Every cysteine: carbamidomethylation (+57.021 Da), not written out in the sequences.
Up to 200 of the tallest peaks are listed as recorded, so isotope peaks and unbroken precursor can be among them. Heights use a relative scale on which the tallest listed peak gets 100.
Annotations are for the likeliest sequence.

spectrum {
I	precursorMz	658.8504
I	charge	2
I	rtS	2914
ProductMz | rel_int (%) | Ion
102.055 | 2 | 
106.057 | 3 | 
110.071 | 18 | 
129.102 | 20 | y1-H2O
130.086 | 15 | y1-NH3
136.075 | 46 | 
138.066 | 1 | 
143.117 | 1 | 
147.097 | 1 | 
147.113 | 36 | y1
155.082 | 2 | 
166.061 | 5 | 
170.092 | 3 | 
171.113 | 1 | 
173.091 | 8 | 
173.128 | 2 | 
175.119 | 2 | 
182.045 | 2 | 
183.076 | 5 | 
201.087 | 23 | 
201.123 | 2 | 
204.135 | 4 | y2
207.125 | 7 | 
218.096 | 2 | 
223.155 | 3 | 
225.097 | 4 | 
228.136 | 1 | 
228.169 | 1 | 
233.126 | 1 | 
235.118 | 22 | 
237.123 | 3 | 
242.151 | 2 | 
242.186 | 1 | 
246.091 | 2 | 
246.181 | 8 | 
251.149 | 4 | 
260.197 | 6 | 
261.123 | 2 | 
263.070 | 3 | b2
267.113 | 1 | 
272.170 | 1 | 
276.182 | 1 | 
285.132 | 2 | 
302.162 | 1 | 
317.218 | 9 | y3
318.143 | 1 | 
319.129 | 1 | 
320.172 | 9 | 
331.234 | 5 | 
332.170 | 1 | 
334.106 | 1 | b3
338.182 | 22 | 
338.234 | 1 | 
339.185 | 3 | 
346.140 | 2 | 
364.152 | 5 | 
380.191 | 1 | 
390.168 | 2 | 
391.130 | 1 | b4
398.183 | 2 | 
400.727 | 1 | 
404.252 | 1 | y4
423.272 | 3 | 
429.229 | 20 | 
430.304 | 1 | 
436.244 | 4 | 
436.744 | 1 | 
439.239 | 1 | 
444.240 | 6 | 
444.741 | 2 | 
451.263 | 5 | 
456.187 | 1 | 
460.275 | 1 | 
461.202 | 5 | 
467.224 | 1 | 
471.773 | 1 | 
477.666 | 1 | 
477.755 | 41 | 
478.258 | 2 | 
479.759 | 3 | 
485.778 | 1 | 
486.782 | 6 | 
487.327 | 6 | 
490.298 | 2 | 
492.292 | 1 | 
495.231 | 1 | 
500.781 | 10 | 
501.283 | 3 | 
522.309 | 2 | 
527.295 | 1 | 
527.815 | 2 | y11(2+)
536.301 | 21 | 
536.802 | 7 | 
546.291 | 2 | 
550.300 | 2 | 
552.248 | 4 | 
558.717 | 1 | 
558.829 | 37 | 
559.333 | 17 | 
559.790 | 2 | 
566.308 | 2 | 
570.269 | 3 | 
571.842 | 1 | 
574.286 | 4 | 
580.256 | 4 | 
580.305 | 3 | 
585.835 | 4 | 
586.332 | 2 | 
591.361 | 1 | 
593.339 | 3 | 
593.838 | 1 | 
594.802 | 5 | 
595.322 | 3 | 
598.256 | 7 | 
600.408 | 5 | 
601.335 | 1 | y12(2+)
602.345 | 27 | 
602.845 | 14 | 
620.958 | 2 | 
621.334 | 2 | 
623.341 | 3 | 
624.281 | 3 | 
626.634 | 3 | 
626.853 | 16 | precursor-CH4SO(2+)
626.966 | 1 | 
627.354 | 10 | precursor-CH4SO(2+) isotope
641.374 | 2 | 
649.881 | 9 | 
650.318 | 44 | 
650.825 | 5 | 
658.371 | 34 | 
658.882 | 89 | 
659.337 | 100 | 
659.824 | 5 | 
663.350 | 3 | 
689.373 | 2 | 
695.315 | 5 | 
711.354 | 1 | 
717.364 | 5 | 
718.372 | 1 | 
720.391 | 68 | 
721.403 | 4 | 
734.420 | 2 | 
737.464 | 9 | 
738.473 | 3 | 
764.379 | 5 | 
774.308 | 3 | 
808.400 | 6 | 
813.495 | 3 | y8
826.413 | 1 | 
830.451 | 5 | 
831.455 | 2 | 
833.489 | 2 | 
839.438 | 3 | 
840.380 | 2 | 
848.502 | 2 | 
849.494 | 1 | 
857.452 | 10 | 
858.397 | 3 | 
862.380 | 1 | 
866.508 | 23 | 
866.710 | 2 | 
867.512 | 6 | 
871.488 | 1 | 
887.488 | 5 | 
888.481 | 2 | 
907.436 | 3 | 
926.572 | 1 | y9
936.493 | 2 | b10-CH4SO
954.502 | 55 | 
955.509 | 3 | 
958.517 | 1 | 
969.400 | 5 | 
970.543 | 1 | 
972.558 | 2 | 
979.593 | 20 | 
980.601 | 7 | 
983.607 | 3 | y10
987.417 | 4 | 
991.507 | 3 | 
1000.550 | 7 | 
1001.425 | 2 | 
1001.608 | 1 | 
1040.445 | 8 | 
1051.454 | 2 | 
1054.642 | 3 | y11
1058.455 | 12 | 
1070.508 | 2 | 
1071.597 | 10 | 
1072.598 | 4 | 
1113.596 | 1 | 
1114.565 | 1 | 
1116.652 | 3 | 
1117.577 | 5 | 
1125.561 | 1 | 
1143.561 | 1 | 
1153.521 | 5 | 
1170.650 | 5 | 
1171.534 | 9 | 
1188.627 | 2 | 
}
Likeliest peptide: DM[+15.9949]AGIGRPVSLGK (good)
Precursor mass error: -4.2 ppm
Bond coverage: 9 of 12
Apparently also in the isolation window: ISHIEHLGIAVK/2 at m/z 658.89, with b2 201.123, y2 246.181, b3 338.182, y4 430.304, b4 451.263, y5 487.327, b5 580.305, y6 600.408, b6 717.364, y7 737.464, b7 830.451, y8 866.508, y9 979.593, b10 1071.597, y10 1116.652

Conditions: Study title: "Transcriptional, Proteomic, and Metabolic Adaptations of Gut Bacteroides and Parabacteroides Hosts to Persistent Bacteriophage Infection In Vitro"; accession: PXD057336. The enzyme used for digestion was trypsin. Instrument = Orbitrap Exploris 480; fragmentation = HCD.